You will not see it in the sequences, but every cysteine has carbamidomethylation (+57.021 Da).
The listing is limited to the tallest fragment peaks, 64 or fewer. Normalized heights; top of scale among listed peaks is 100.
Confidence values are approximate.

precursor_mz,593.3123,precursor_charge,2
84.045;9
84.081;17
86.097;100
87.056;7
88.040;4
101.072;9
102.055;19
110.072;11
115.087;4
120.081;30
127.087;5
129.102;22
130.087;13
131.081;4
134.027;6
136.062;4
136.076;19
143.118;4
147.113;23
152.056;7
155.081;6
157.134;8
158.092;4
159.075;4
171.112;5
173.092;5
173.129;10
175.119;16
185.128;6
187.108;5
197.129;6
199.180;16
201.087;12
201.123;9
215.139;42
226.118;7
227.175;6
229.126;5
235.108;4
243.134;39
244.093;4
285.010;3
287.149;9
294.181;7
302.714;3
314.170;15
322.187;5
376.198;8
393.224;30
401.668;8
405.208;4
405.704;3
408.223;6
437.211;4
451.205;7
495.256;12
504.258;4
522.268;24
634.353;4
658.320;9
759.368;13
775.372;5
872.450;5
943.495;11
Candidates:
1. LEALTYSNFK, 0.99
Modified residues: none; Calculated monoisotopic mass: 1184.6077 Da; Error: +1.9 ppm; Bonds covered: 8 of 9; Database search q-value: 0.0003; Source protein: Protein dao-4 (dao-4, Q23262); Species: Caenorhabditis elegans; Order taken from the database: L1-E2
Peak identities: {"y1": 147.113, "y2": 294.181, "y3": 408.223, "y4": 495.256, "y5": 658.320, "y6": 759.368, "y7": 872.450, "y8": 943.495, "b2": 243.134, "b3": 314.170, "y1-H2O": 129.102, "y1-NH3": 130.087, "a2": 215.139, "int. AL-CO": 157.134, "int. EA-CO": 173.092, "int. AL": 185.128, "int. EA": 201.087, "immonium E-H2O": 84.045, "immonium K-NH3": 84.081, "immonium L/I": 86.097, "immonium N": 87.056, "immonium E": 102.055, "immonium F": 120.081, "immonium Y": 136.076}

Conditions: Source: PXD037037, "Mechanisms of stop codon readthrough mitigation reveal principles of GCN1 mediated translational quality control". Species in the dataset: Caenorhabditis elegans and Homo sapiens. Proteolysis: trypsin. Instrument = Q Exactive HF; fragmentation = HCD.